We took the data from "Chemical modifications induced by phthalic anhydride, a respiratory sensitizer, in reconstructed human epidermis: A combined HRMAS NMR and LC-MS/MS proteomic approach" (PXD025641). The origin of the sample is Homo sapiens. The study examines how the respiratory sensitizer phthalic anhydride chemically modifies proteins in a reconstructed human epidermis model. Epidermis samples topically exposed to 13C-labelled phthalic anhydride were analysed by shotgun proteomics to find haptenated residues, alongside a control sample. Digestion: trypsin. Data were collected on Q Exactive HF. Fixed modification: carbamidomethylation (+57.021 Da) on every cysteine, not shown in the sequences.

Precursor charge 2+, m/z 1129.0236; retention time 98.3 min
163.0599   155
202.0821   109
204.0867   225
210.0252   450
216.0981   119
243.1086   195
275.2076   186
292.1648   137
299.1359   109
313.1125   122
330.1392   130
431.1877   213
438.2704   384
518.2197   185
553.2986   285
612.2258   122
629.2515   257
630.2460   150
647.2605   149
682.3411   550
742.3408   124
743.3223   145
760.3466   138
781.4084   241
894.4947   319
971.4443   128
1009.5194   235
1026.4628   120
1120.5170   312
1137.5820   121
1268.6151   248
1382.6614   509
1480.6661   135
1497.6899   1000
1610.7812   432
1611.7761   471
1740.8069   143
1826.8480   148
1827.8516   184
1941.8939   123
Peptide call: TSQNSELN[+0.9840]NMQDLVEDYKK
Confidence: probable
Mods: deamidation on N8; Elemental formula: C93H149N25O38S; Calculated mass: 2256.0216 Da; Share of listed intensity explained: 80%; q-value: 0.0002; Source protein: Keratin, type II cytoskeletal 2 epidermal (KRT2, P35908); Protein positions: 248-266; Precursor neutral mass: 2256.033 Da
Fragment matches: 275.2076 -> y2, 438.2704 -> y3, 553.2986 -> y4, 682.3411 -> y5, 781.4084 -> y6, 894.4947 -> y7, 1009.5194 -> y8, 1137.5820 -> y9, 1268.6151 -> y10, 1382.6614 -> y11, 1497.6899 -> y12, 1610.7812 -> y13, 1826.8480 -> y15, 431.1877 -> b4, 518.2197 -> b5, 647.2605 -> b6, 760.3466 -> b7, 1480.6661 -> y12-NH3, 1026.4628 -> y17-NH3^2, 299.1359 -> b3-H2O, 629.2515 -> b6-H2O, 742.3408 -> b7-H2O, 743.3223 -> b7-NH3, 202.0821 -> int NS, 216.0981 -> int SQ, 243.1086 -> int QN, 292.1648 -> int YK, 330.1392 -> int SQN, 1611.7761 -> y13 M+1, 1827.8516 -> y15 M+1